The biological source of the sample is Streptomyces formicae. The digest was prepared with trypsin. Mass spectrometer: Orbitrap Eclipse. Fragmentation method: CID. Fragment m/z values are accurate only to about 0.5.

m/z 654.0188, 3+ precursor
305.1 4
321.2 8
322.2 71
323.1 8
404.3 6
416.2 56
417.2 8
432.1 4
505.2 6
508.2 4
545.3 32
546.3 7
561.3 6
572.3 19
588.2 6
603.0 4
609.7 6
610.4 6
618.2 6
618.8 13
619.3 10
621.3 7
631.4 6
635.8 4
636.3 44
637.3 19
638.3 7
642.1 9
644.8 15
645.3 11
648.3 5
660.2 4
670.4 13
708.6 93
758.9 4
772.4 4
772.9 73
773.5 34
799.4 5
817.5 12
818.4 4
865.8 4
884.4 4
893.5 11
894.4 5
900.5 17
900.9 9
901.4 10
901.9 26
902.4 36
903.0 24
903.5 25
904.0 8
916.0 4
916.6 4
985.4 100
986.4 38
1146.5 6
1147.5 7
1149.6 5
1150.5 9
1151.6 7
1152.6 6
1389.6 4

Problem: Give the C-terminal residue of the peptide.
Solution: Arginine, symbol R.

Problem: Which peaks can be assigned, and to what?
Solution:
416.2 → y4
545.3 → y5
660.2 → y6
572.3 → y10(2+)
404.3 → b1
631.4 → b3
817.5 → b5
916.6 → b6
708.6 → b10(2+)
772.9 → b11(2+)
893.5 → b14(2+)
670.4 → b4-18
799.4 → b5-18
642.1 → b9-18(2+)
417.2 → y4 iso1
546.3 → y5 iso1
818.4 → b5 iso1

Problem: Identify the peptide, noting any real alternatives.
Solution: (+304.21)-VVQGEVIRDDEPGSR - 99%

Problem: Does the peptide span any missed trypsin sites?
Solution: Count: 1. Location: after R8.

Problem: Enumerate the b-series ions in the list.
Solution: b1, b3, b5, b6, b10, b11 and b14.